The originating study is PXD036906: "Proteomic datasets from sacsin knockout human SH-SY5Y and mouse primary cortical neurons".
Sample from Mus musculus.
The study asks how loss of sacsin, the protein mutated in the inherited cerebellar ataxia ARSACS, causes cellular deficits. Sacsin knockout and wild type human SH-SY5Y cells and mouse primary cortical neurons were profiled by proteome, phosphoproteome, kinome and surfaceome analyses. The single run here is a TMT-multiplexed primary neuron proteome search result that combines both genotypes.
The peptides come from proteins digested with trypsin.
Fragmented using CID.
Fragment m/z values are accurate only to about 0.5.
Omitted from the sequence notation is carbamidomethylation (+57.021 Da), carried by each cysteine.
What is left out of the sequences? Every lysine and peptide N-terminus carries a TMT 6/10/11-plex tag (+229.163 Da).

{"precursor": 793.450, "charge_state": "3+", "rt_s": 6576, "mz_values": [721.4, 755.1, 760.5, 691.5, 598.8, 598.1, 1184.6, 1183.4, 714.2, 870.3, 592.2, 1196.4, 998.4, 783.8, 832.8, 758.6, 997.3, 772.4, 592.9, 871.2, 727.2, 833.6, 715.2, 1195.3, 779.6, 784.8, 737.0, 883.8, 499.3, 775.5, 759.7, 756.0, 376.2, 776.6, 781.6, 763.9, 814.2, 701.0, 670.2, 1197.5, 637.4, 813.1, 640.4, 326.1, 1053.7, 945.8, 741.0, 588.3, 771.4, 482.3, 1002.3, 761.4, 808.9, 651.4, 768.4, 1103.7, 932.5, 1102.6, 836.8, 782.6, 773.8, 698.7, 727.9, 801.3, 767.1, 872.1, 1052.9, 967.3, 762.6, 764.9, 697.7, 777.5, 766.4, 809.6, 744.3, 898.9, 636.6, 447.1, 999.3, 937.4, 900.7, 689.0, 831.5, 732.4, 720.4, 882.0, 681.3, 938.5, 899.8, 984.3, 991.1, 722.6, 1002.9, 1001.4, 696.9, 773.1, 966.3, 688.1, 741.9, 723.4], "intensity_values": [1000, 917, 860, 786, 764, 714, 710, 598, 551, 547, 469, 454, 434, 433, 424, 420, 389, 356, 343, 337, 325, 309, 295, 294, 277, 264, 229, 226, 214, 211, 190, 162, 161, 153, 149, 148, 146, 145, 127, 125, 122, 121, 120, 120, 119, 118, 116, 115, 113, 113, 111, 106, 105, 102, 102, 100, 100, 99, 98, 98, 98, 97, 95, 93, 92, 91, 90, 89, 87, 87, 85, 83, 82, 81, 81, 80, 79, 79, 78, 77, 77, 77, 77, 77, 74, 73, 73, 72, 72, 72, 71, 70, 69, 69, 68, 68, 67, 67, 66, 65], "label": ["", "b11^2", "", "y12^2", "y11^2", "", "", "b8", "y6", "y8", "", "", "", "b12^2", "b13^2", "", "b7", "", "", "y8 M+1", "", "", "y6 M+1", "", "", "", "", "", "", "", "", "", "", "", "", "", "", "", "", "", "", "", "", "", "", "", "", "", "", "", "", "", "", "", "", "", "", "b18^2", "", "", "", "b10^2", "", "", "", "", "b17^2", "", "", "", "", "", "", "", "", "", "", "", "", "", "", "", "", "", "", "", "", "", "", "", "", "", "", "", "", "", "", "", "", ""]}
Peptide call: LPSEDLLWPDIGVPIMVVR
ID confidence: fairly high, 90%
Could also be: none
Theoretical neutral mass: 2377.3282 Da; Explained intensity: 30%; Cleavages seen: 8 of 18; Taxon: Mus musculus